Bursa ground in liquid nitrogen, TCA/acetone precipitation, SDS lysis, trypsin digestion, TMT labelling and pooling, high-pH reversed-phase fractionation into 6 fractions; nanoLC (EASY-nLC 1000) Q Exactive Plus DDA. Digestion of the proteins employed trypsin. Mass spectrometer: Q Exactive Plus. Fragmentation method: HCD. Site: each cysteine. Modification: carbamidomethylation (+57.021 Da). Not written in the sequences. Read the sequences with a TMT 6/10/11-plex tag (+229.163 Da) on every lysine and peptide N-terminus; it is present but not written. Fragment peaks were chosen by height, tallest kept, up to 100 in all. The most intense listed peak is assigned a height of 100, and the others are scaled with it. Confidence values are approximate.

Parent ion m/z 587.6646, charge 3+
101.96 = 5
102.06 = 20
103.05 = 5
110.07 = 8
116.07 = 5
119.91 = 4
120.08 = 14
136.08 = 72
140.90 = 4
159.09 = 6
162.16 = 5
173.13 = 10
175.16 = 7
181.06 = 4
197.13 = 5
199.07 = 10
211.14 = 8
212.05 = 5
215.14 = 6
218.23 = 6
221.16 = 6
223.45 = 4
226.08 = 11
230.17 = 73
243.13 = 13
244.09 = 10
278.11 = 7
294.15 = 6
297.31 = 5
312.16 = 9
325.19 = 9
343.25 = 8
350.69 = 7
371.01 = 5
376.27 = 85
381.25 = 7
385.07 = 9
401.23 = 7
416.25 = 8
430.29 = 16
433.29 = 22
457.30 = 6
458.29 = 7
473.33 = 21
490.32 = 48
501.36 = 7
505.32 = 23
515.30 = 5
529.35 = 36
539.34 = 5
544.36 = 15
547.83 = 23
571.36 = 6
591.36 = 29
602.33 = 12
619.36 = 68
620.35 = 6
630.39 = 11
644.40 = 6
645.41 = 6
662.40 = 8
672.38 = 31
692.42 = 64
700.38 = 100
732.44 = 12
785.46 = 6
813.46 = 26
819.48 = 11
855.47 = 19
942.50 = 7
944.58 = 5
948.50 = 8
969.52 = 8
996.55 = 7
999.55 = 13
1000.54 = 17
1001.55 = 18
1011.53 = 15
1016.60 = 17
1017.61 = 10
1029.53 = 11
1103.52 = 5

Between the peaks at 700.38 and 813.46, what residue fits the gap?
The gap amounts to 113.08; the matching residue is leucine or isoleucine (L/I) at residue mass 113.08.

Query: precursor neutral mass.
The calculation (m/z − 1.00728) × 3 returns 1759.972 Da.

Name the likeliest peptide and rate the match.
GNEGILESINEK [99%]

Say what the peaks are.
y(1) 376.27; y(2) 505.32; y(3) 619.36; y(4) 732.44; y(5) 819.48; b(2) 401.23; b(5) 700.38; b(6) 813.46; b(7) 942.50; b(8) 1029.53; y(3)-17 602.33; b(8)-18 1011.53; a(5) 672.38; a(8) 1001.55; imm(E) 102.06; cleaved tag 230.17

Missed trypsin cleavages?
Missed sites: 0.

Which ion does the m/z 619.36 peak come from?
m/z 619.36: y(3), the last 3 residues (NEK), charge 1+.